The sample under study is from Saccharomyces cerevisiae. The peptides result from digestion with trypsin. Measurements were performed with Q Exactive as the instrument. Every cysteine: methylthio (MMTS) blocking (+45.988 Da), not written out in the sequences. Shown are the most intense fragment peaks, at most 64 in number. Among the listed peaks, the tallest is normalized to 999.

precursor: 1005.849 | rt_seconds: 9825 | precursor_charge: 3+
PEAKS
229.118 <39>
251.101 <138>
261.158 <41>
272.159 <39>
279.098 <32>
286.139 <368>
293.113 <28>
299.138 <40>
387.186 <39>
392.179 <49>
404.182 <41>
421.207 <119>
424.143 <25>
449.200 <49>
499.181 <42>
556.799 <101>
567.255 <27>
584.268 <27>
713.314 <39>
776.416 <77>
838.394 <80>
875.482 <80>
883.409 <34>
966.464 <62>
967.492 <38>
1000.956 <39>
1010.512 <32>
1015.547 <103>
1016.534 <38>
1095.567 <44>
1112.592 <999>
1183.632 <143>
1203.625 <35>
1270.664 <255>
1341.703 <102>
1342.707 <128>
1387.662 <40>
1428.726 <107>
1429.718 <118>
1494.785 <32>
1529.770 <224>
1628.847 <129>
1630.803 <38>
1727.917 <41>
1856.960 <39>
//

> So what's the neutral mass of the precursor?
Mass (neutral) 3014.525 Da, computed as (m/z − 1.00728) × 3.

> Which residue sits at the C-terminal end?
The residue is lysine (K).

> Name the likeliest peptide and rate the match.
GLDYYTGLIYEVVTSASAPPENASELKK
Confidence in the match: 99%

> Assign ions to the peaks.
{"y9": 1015.547, "y10": 1112.592, "y10^2+": 556.799, "y11": 1183.632, "y12": 1270.664, "y13": 1341.703, "y14": 1428.726, "y15": 1529.770, "y16": 1628.847, "y17": 1727.917, "y18": 1856.960, "y19^2+": 1010.512, "b3": 286.139, "b4": 449.200, "b6": 713.314, "b8": 883.409, "b12": 1387.662, "y10-17": 1095.567, "a4": 421.207, "int. LD": 229.118, "int. DY-28": 251.101, "int. TGL": 272.159, "int. DY": 279.098, "int. YE": 293.113, "int. LDY": 392.179, "y13 isotope": 1342.707, "y14 isotope": 1429.718}

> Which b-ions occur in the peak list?
b3, b4, b6, b8 and b12.

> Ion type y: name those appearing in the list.
y9, y10, y11, y12, y13, y14, y15, y16, y17, y18 and y19.

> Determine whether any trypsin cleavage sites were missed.
Missed sites: 1, after K27.

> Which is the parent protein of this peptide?
Histidine--tRNA ligase, mitochondrial (HTS1, P07263), residues 327 to 354.